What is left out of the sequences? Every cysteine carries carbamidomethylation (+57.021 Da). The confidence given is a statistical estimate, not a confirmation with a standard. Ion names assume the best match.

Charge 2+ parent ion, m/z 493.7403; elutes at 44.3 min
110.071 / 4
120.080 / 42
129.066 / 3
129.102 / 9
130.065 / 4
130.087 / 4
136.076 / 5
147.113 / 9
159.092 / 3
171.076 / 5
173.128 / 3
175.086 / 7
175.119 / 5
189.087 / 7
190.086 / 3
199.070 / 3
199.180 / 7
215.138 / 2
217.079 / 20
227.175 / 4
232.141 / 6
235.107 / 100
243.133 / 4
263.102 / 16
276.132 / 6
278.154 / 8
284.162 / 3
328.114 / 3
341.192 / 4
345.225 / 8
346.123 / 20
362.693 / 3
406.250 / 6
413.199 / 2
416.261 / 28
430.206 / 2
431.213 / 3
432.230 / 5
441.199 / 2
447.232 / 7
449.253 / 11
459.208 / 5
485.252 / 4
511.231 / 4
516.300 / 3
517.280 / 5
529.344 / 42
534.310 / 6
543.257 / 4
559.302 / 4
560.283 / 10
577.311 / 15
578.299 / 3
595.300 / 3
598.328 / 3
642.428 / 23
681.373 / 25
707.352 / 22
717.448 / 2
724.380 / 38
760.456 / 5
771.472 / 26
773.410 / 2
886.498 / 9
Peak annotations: immonium F 120.080 | y1-H2O 129.102 | y1-NH3 130.087 | y1 147.113 | a2 235.107 | b2 263.102 | FQ internal 276.132 | y2 278.154 | y5++ 362.693 | y3-NH3 432.230 | FQK[Carbamyl] internal 447.232 | y3 449.253 | y4-H2O 559.302 | y4-NH3 560.283 | y4 577.311 | y5-NH3 707.352 | y5 724.380
Likeliest peptide: DFFQK[Carbamyl]MK, probability 0.90
PTMs: carbamylation on K5
Molecular formula: C45H67N11O12S
Calculated monoisotopic mass: 985.4691 Da
Precursor mass error: -3.1 ppm
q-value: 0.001
From protein: Glyoxylate reductase/hydroxypyruvate reductase (GRHPR, Q9UBQ7)
Residues: 229-235
Organism: Homo sapiens
Neutral mass: 985.466 Da
Order not shown by the fragments: D1-F2

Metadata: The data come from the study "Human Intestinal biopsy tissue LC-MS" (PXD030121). Species: Homo sapiens. The digest was prepared with trypsin. Measured on Orbitrap Exploris 480 (HCD).